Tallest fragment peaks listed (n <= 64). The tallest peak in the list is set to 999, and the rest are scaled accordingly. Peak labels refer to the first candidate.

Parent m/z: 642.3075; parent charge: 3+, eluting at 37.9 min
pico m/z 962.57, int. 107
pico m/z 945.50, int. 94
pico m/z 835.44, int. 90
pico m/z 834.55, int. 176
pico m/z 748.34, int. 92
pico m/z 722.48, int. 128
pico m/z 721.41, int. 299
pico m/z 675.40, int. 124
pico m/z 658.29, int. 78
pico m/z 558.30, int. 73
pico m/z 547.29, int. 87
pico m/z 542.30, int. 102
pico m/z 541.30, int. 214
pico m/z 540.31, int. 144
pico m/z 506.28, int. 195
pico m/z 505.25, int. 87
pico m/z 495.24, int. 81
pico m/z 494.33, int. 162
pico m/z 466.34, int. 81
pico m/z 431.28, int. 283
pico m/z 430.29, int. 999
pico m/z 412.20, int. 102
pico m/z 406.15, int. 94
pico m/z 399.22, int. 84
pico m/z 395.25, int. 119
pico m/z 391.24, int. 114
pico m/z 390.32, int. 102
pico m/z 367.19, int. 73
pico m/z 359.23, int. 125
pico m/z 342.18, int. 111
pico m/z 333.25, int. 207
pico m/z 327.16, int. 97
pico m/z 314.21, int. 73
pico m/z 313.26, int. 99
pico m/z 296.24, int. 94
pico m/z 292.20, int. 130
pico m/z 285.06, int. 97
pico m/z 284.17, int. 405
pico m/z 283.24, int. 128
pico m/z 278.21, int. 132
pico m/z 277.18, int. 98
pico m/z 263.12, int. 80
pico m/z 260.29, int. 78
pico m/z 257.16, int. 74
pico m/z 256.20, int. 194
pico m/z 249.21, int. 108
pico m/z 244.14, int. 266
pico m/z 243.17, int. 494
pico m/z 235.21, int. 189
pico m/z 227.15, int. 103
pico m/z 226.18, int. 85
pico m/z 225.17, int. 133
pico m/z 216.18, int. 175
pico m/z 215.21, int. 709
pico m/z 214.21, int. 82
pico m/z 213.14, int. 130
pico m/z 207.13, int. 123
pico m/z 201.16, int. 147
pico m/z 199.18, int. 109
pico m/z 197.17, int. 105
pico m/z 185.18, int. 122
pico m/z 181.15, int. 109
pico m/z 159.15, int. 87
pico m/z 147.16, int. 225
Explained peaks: y1 +K = 147.16, y2 +W = 333.25, y3 +P = 430.29, y4 +Q = 558.30, y5 +Y = 721.41, y6 +I = 834.55, y7 +Q = 962.57, b2 +LE = 243.17, b3 +F = 390.32, b4 +D = 505.25, y4-H2O = 540.31, y4-NH3 = 541.30, b2-H2O = 225.17, a2 = 215.21, b6 or b12^2 = 748.34, imm W = 159.15, y3 M+1 = 431.28, y4-NH3 M+1 = 542.30, y5 M+1 = 722.48
Rank 1: LEFDQDSQQIYQPWK
Probability: 0.99
Elemental formula: C88H125N21O28
Calculated mass: 1923.9003 Da
Share of listed intensity explained: 46%
Bond coverage: 10 of 14

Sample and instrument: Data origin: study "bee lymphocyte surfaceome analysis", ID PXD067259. The specimen is from Apis mellifera. Experimental condition: material: hemocytes; extract: cell-surface tryptic shaving peptides. The peptides result from digestion with trypsin. Fragmentation: HCD; instrument: Orbitrap Exploris 240. Low-resolution MS/MS; allow 0.5 m/z on fragment masses.